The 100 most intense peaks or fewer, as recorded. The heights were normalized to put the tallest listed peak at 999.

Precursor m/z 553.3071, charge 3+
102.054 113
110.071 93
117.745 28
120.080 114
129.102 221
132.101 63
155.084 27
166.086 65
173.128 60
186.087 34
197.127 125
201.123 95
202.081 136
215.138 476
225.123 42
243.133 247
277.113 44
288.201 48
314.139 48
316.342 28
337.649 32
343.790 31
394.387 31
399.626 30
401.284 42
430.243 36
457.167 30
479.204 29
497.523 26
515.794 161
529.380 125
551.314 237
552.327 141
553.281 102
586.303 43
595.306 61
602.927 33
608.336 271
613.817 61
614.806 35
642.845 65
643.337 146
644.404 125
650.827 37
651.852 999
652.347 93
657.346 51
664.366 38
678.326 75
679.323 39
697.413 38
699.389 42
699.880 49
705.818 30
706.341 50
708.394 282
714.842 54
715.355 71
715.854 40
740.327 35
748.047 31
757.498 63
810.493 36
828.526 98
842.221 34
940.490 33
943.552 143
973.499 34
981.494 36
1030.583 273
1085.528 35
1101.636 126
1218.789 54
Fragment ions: 132.10 = y1 +L, 288.20 = y2 +R, 401.28 = y3 +I, 529.38 = y4 +K, 644.40 = y5 +D, 757.50 = y6 +L, 828.53 = y7 +A, 943.55 = y8 +D, 1030.58 = y9 +S, 515.79 = y9++, 551.31 = y10++ +A, 608.34 = y11++ +N, 651.85 = y12++ +S, 708.39 = y13++ +I, 243.13 = b2 +EL, 715.36 = b7, 642.85 = y12-H2O++, 643.34 = y12-NH3++, 699.39 = y13-H2O++, 699.88 = y13-NH3++, 225.12 = b2-H2O, 102.05 = a1, 215.14 = a2, 173.13 = internal IS-CO, 186.09 = internal NA, 201.12 = internal IS, 202.08 = internal SN
Ranking:
1. ELISNASDALDKIRL - 0.99
PTMs: none; Chemical formula: C71H124N20O25; Error: -3.1 ppm; Share of listed intensity explained: 64%; Cleavages seen: 13 of 14; Protein: Endoplasmin (HSP90B1, P14625); Residues whose order the peaks leave open: E1-L2

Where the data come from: The sample was taken from Homo sapiens. Fragmentation | HCD.